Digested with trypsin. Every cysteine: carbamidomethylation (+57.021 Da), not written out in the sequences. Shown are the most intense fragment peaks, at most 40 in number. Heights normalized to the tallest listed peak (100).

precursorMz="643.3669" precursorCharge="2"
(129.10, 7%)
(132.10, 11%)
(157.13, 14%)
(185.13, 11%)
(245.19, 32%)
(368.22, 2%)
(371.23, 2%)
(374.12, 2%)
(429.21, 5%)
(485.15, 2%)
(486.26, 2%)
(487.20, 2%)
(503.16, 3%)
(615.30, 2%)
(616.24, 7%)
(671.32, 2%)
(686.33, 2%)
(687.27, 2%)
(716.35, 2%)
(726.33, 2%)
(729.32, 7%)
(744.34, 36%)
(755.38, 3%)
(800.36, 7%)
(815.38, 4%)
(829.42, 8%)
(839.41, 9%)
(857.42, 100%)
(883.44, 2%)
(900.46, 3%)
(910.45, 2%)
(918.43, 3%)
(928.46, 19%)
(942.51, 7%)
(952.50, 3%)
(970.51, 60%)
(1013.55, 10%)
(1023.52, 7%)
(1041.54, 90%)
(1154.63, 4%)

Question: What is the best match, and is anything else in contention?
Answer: KIEDEEILAIL
Posterior probability: 99%
Other candidates: none

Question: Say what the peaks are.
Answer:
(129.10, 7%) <?>
(132.10, 11%) <y1>
(157.13, 14%) <internal LA-CO>
(185.13, 11%) <internal LA>
(245.19, 32%) <y2>
(368.22, 2%) <?>
(371.23, 2%) <b3>
(374.12, 2%) <internal EDE>
(429.21, 5%) <b7++>
(485.15, 2%) <?>
(486.26, 2%) <b4>
(487.20, 2%) <internal IEDE>
(503.16, 3%) <internal EDEE>
(615.30, 2%) <b5>
(616.24, 7%) <?>
(671.32, 2%) <?>
(686.33, 2%) <?>
(687.27, 2%) <?>
(716.35, 2%) <?>
(726.33, 2%) <b6-H2O>
(729.32, 7%) <?>
(744.34, 36%) <b6>
(755.38, 3%) <?>
(800.36, 7%) <?>
(815.38, 4%) <?>
(829.42, 8%) <a7>
(839.41, 9%) <b7-H2O>
(857.42, 100%) <b7>
(883.44, 2%) <?>
(900.46, 3%) <?>
(910.45, 2%) <?>
(918.43, 3%) <?>
(928.46, 19%) <?>
(942.51, 7%) <?>
(952.50, 3%) <b8-H2O>
(970.51, 60%) <b8>
(1013.55, 10%) <a9>
(1023.52, 7%) <?>
(1041.54, 90%) <b9>
(1154.63, 4%) <b10>